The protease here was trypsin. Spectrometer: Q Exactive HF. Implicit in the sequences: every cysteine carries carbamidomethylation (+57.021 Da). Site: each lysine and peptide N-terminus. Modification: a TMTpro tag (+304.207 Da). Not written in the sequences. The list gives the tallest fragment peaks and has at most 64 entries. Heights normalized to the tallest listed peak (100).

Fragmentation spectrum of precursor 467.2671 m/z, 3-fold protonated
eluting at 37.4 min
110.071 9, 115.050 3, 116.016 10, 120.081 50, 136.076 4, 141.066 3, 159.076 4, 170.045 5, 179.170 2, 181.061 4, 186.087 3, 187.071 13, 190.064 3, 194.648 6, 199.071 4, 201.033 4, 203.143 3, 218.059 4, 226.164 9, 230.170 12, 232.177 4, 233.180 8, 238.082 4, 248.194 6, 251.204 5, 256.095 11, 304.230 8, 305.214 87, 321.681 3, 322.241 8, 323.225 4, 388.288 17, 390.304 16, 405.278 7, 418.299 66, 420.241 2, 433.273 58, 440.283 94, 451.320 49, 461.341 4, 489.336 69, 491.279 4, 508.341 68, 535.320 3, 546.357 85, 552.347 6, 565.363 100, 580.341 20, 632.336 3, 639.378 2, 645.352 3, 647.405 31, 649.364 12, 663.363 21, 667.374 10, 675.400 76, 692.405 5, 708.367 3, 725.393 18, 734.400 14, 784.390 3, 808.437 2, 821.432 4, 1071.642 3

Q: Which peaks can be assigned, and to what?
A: 451.320 (y1 +K), 226.164 (y1²⁺), 508.341 (y2 +G), 565.363 (y3 +G), 725.393 (y4 +C), 418.299 (b1 +L), 489.336 (b2 +A), 546.357 (b3 +G), 675.400 (b4 +E), 708.367 (y4-NH3), 390.304 (a1), 461.341 (a2), 647.405 (a4), 115.050 (GG internal), 159.076 (GE-CO internal), 187.071 (GE internal), 190.064 (CG-CO internal), 218.059 (CG internal), 305.214 (intact tag)

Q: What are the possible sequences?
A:
  LAGECGGK	99%

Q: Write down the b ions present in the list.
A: b1, b2, b3 and b4.

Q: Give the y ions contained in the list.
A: y1, y2, y3 and y4.